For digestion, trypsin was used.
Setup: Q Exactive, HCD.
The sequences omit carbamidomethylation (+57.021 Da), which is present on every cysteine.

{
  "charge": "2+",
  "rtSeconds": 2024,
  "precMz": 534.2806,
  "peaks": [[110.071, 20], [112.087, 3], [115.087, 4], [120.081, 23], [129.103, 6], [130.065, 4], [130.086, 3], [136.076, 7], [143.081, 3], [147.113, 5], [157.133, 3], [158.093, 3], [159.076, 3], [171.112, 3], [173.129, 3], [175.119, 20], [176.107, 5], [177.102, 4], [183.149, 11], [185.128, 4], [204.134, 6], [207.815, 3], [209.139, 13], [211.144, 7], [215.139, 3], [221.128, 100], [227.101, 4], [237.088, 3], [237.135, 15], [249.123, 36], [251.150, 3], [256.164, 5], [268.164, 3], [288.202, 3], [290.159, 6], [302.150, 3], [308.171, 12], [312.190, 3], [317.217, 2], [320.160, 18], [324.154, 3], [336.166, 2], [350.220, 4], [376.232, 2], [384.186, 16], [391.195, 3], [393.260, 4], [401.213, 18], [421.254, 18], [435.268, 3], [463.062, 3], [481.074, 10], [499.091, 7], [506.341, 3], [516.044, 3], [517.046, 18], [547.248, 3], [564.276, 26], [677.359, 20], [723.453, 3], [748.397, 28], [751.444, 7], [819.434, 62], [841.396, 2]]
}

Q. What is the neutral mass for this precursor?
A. Applying (m/z − 1.00728) × 2 yields 1066.547 Da.

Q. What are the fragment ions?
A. [(112.087, "imm. R-NH3"), (115.087, "internal-AA-CO"), (120.081, "imm. F"), (136.076, "imm. Y"), (143.081, "internal-AA"), (157.133, "internal-AL-CO"), (158.093, "y1-NH3"), (175.119, "y1"), (185.128, "internal-AL"), (221.128, "a2"), (227.101, "internal-PE"), (249.123, "b2"), (256.164, "internal-AAL"), (302.150, "b3-H2O"), (320.160, "b3"), (384.186, "y3-NH3"), (391.195, "b4"), (401.213, "y3"), (547.248, "y4-NH3"), (564.276, "y4"), (677.359, "y5"), (748.397, "y6"), (819.434, "y7")]

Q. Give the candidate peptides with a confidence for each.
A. TFAALYPER
Match confidence: 99%

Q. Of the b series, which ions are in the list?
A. b2, b3 and b4.

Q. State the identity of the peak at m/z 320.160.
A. Ion: b3. m/z: 320.160. Corresponds to the first 3 residues (TFA), charge 1+.